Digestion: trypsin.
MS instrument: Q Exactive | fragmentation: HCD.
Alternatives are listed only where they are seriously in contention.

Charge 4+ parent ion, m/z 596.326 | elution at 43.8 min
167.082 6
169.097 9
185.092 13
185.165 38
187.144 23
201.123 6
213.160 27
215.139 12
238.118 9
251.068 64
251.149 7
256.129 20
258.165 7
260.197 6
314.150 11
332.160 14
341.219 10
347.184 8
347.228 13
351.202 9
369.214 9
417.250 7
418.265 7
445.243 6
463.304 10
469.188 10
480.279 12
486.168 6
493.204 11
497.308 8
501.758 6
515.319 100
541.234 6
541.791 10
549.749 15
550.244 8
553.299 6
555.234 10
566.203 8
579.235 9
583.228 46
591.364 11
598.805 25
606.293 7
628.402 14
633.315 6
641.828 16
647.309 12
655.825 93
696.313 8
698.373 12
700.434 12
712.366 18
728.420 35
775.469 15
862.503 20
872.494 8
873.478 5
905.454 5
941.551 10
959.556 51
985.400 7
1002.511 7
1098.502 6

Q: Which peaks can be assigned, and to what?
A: [(260.197, "y2 +LK"), (347.228, "y3 +S"), (418.265, "y4 +A"), (515.319, "y5 +P"), (258.165, "y5^2+"), (628.402, "y6 +L"), (775.469, "y7 +F"), (862.503, "y8 +S"), (959.556, "y9 +P"), (480.279, "y9^2+"), (213.160, "b2 +VI"), (463.304, "b4 +LH"), (591.364, "b5 +Q"), (728.420, "b6 +H"), (598.805, "b10^2+"), (655.825, "b11^2+ +N"), (712.366, "b12^2+ +I"), (201.123, "y4-NH3^2+"), (497.308, "y5-H2O"), (941.551, "y9-H2O"), (647.309, "b11-NH3^2+"), (185.165, "a2"), (167.082, "internal PS-H2O"), (169.097, "internal PA"), (185.092, "internal PS"), (238.118, "internal PAS-H2O"), (251.149, "internal LH"), (256.129, "internal PAS"), (314.150, "internal PSF-H2O"), (332.160, "internal PSF"), (369.214, "internal LPAS"), (445.243, "internal IPSF"), (469.188, "internal PPC(cam)N"), (583.228, "internal PPC(cam)NN"), (696.313, "internal PPC(cam)NNI")]

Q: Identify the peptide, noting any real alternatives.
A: VILHQHPPC(cam)NNIPSFLPASLK
Match confidence: almost certain